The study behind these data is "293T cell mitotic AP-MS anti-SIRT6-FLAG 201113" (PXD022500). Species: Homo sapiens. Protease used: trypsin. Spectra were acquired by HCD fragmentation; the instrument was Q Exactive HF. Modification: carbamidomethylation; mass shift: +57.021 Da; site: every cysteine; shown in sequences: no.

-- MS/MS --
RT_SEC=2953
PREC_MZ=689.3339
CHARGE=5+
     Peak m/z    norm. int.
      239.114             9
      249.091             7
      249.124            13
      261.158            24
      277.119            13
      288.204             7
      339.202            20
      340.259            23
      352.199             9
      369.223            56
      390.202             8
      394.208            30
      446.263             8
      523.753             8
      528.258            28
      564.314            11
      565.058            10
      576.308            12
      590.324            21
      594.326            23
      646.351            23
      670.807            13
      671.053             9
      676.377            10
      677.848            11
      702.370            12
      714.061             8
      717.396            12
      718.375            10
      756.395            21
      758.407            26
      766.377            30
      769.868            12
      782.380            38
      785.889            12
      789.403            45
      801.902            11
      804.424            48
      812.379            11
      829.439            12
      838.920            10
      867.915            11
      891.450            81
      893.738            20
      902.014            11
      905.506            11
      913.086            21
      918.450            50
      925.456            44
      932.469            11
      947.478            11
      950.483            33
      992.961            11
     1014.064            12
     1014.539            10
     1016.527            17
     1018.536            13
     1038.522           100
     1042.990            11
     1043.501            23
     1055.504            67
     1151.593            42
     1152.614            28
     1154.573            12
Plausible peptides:
1. LSPAPQLGPSSDAHTSYYSESLVHESWFPPR [probable, 90%]
Mass error: +1.9 ppm; Cleavages seen: 11 of 30; Neutral mass: 3441.633 Da
Peak assignments: internal-PQL = 339.202, y3-NH3 = 352.199, y3 = 369.223, internal-PAPQ = 394.208, y8++ = 528.258, internal-PAPQLG = 564.314, b6-H2O = 576.308, b6 = 594.326, y11++ = 677.848, y5 = 702.370, y13++ = 785.889, y6 = 789.403, y23+++ = 893.738, y7 = 918.450, y17++ = 1042.990, y17++ 13C = 1043.501, y8 = 1055.504, y9 = 1154.573